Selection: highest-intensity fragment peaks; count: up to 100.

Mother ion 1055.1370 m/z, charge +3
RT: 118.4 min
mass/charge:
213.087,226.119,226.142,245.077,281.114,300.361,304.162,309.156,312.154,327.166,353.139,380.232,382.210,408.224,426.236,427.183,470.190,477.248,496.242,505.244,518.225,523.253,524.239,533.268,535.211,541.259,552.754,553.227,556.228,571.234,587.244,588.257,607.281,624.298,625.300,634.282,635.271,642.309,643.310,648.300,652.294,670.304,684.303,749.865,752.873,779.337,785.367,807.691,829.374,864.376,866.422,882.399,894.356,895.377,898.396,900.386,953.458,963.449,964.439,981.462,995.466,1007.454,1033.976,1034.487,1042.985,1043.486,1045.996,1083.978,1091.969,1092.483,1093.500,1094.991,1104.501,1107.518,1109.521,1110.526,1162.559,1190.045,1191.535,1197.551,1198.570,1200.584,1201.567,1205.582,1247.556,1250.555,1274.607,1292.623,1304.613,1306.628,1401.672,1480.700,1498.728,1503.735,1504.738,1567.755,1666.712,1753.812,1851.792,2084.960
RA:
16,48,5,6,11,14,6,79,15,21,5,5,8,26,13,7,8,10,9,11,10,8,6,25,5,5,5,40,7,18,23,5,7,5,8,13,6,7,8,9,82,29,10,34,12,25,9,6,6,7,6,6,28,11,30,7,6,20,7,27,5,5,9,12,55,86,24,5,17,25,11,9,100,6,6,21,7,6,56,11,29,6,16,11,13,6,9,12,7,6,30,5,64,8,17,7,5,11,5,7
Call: DEPQTVPDVPSFGES[+79.9663]PPLSPIDMDTQER
Confidence: 95%
Modified residues: phosphorylation on S15
Elemental formula: C132H204N33O53PS
Matched intensity: 67%
Bond coverage: 18 of 27
From protein: Transcription factor JunD (JUND, P17535)
Position in protein: 241-268
Peak annotations: 213.087 (PD internal) | 226.119 (PQ internal) | 245.077 (b2) | 304.162 (y2) | 309.156 (PQT-H2O internal) | 312.154 (VPD internal) | 327.166 (PQT internal) | 426.236 (PQTV internal) | 470.190 (b4) | 496.242 (PDVPS internal) | 518.225 (PSFGE internal) | 533.268 (y4) | 552.754 (y9++) | 553.227 (b5-H2O) | 571.234 (b5) | 642.309 (a6) | 643.310 (PDVPSF internal) | 648.300 (y5) | 652.294 (b6-H2O) | 670.304 (b6) | 749.865 (y13++) | 779.337 (y6) | 864.376 (b8-H2O) | 882.399 (b8) | 894.356 (y7) | 953.458 (a9) | 963.449 (b9-H2O) | 964.439 (b9-NH3) | 981.462 (b9) | 1007.454 (y8) | 1042.985 (y19-H3PO4++) | 1043.486 (y19-H3PO4++ 13C) | 1091.969 (y19++) | 1104.501 (y9) | 1191.535 (y10) | 1198.570 (y22-H3PO4++) | 1247.556 (y22++) | 1304.613 (y11) | 1401.672 (y12) | 1480.700 (y13-H2O) | 1498.728 (y13) | 1567.755 (y14-H3PO4) | 1753.812 (y16-H3PO4) | 1851.792 (y16) | 2084.960 (y19-H3PO4)

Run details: This one is from Homo sapiens. The sample: strain: Jurkat (CD22BBz CAR clone) co-incubated with NALM6; material: cells; time: 15 min co-incubation; extract: phosphopeptides (TiO2 and Fe-NTA enrichment); fraction: high pH fraction 6. Digestion enzyme: trypsin. Spectra were acquired by HCD fragmentation; the instrument was Q Exactive HF-X.